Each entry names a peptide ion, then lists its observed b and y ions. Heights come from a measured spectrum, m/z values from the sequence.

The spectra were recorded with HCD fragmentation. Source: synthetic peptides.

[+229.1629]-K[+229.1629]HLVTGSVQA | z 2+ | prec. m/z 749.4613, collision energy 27
218.114 10 y2
317.182 2 y3
519.347 21 b5^2
547.858 10 b6^2
562.283 6 y6
587.428 5 b1
591.374 38 b7^2
640.908 73 b8^2
661.352 2 y7
704.937 100 b9^2
724.487 3 b2
837.571 5 b3
911.495 3 y9
936.639 10 b4
1037.687 1 b5
1181.741 3 b7
1280.809 5 b8

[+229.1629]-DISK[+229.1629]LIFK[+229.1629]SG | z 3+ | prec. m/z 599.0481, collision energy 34
345.197 58 b1
451.789 50 b4^2
458.281 19 b2
508.331 88 b5^2
520.329 23 y3
564.873 100 b6^2
625.915 12 y7^2
638.407 27 b7^2
667.398 77 y4
669.431 35 y8^2
725.974 69 y9^2
780.482 35 y5
893.566 19 y6
1128.739 4 b6
1275.808 4 b7

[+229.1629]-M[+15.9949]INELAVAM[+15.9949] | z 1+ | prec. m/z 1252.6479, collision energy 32
166.053 3 y1
237.090 5 y2
336.159 2 y3
377.206 31 b1
407.196 1 y4
490.290 18 b2
520.280 1 y5
604.333 17 b3
733.375 64 b4
846.459 75 b5
917.496 100 b6
1016.565 60 b7
1087.602 21 b8

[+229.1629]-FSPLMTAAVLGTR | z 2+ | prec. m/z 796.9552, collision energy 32
175.119 26 y1
333.188 6 y3
377.239 64 b1
446.272 13 y4
464.271 83 b2
545.341 7 y5
674.407 13 b4
687.415 7 y7
805.448 14 b5
906.496 8 b6
919.503 15 y9
977.533 15 b7
1032.587 6 y10
1048.570 24 b8
1129.640 92 y11
1147.638 18 b9
1216.672 100 y12
1260.722 14 b10
1418.792 9 b12

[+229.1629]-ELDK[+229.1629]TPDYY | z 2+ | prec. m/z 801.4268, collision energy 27
359.213 6 b1
472.297 3 b2
472.794 4 b4^2
523.318 14 b5^2
557.224 3 y4
587.324 17 b3
629.358 100 b7^2
710.890 18 b8^2
944.582 2 b4
1015.530 17 y6
1045.629 5 b5
1130.557 3 y7
1243.641 5 y8

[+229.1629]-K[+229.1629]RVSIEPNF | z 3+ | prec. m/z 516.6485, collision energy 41
166.086 24 y1
280.129 4 y2
294.218 2 b1^2
372.268 9 b2^2
377.182 4 y3
421.802 3 b3^2
465.318 23 b4^2
521.860 22 b5^2
586.382 100 b6^2
634.908 13 b7^2
691.930 23 b8^2
743.529 1 b2
1171.756 1 b6

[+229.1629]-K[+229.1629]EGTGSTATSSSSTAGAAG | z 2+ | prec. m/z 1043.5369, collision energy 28
346.172 2 y5
447.220 2 y6
534.252 2 y7
587.428 2 b1
646.367 2 b9^2
689.883 2 b10^2
716.471 3 b2
733.399 2 b11^2
776.915 6 b12^2
820.431 10 b13^2
870.954 22 b14^2
874.540 2 b4
896.396 2 y11
906.473 49 b15^2
934.984 49 b16^2
970.502 100 b17^2
1006.021 72 b18^2
1119.641 2 b7
1190.678 5 b8
1291.726 3 b9
1378.758 1 b10

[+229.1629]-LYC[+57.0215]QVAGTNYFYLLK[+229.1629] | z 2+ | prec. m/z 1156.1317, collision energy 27
343.254 47 b1
376.276 100 y1
489.360 53 y2
506.318 38 b2
602.444 39 y3
666.348 22 b3
765.507 25 y4
794.407 37 b4
893.475 68 b5
964.512 56 b6
985.008 3 y14^2
1021.534 14 b7
1075.639 13 y6
1122.582 20 b8
1189.682 14 y7
1236.624 9 b9
1290.729 7 y8
1347.751 28 y9
1399.688 9 b10
1418.788 33 y10
1517.857 9 y11
1546.756 5 b11
1645.915 3 y12
1709.819 8 b12
1805.946 4 y13
1935.988 5 b14

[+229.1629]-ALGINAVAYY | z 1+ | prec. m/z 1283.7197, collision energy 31
301.207 19 b1
345.145 1 y2
414.291 22 b2
471.313 43 b3
584.397 39 b4
698.440 66 b5
769.477 100 b6
868.545 79 b7
939.582 57 b8
1102.646 15 b9

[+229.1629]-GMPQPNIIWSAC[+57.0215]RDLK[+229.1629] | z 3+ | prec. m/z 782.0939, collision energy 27
287.192 22 b1
376.276 26 y1
418.232 100 b2
489.360 52 y2
515.285 4 b3
539.797 4 y7^2
604.387 11 y3
632.837 11 y8^2
643.344 44 b4
689.379 4 y9^2
851.469 26 y12^2
854.439 11 b6
928.461 19 b14^2
964.025 48 y14^2
967.523 7 b7
1078.588 4 y7
1080.607 7 b8